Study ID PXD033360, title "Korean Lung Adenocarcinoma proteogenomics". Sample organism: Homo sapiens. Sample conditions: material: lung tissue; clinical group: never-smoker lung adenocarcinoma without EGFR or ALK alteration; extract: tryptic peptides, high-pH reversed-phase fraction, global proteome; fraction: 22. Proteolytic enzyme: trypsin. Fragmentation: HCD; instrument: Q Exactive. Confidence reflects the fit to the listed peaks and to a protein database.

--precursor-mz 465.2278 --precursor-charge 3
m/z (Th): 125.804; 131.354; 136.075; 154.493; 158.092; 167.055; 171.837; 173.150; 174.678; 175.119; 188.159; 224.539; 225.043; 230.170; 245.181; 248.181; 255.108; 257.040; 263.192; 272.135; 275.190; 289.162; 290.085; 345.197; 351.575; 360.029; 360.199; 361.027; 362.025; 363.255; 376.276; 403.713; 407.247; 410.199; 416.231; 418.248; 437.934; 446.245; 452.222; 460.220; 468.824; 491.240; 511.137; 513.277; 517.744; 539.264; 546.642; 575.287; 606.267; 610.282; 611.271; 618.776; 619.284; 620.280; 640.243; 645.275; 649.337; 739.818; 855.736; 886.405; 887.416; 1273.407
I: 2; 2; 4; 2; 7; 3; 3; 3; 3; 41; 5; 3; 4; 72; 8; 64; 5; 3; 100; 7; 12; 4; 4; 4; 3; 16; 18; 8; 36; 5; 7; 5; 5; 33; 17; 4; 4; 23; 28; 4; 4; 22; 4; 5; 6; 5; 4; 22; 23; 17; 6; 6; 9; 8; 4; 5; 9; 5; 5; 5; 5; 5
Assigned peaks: 158.09 y1-NH3+; 175.12 y1+; 230.17 cleaved tag; 272.14 y2-NH3+; 289.16 y2+; 360.20 y3+; 410.20 y7++; 418.25 a2+; 446.25 b2+; 452.22 b6++; 491.24 y4+; 517.74 b7++; 575.29 b3+; 606.27 y5+; 610.28 b9++; 886.41 b6-NH3+; 887.42 b6-NH3+ isotope
Sequence: [+229.1629]-SEEGRDMANR
Estimated confidence: almost certain, 99%
PTMs: a TMT 6/10/11-plex tag on the N-terminus | Monoisotopic mass: 1392.6619 Da | Precursor error: -0.2 ppm | Share of listed intensity explained: 44% | Backbone bonds with an ion: 7 of 9 | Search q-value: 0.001 | Source protein: Rho-related GTP-binding protein RhoC (RHOC, P08134) | Protein positions: 141-150 | Protein's organism: Homo sapiens | Neutral mass: 1392.662 Da | Residues whose order the peaks leave open: S1-E2, G4-R5